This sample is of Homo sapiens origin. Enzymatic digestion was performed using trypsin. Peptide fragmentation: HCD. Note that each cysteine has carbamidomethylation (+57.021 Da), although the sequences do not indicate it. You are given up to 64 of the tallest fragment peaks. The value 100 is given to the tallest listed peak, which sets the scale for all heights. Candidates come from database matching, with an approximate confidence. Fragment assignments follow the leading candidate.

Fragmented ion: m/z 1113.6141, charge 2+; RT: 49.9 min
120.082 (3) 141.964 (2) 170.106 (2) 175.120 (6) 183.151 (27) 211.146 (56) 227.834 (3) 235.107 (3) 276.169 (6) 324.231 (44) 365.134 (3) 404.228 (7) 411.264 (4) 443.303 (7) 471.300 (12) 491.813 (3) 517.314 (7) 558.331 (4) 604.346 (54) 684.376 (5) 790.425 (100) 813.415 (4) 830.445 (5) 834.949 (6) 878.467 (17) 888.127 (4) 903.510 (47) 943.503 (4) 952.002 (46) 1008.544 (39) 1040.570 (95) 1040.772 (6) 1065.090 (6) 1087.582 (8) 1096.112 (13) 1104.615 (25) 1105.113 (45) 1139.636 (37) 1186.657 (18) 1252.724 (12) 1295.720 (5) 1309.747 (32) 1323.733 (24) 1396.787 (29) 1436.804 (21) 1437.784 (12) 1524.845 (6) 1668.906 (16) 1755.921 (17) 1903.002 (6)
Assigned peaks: {"175.120": "y1 +R", "276.169": "y2 +T", "404.228": "y3 +Q", "517.314": "y4 +L", "604.346": "y5 +S", "790.425": "y6 +W", "903.510": "y7 +I", "1040.570": "y8 +H", "1139.636": "y9 +V", "1252.724": "y10 +L", "1309.747": "y11 +G", "1396.787": "y12 +S", "1524.845": "y13 +Q", "1668.906": "y15 +GS", "834.949": "y15^2+", "1755.921": "y16 +S", "878.467": "y16^2+", "1903.002": "y17 +F", "952.002": "y17^2+", "1008.544": "y18^2+ +L", "1065.090": "y19^2+ +L", "211.146": "b2 +PL", "324.231": "b3 +L", "471.300": "b4 +F", "558.331": "b5 +S", "830.445": "b8 +GSQ", "1087.582": "b11 +SGL", "1186.657": "b12 +V", "1436.804": "b14 +HI", "684.376": "b7-H2O", "813.415": "b8-NH3", "183.151": "a2", "443.303": "a4", "1104.615": "p-H2O^2+", "120.082": "immonium F", "1105.113": "p-H2O^2+ isotope"}
Proposed peptide: PLLFSGSQSGLVHIWSLQTR (very strong)
Mods: none
Explained intensity: 91%
Cleavages seen: 18 of 19
From protein: Guanine nucleotide-binding protein subunit beta-like protein 1 (GNB1L, Q9BYB4)
Protein's organism: Homo sapiens
Measured neutral mass: 2225.214 Da
Residues the ladder does not order: G6-S7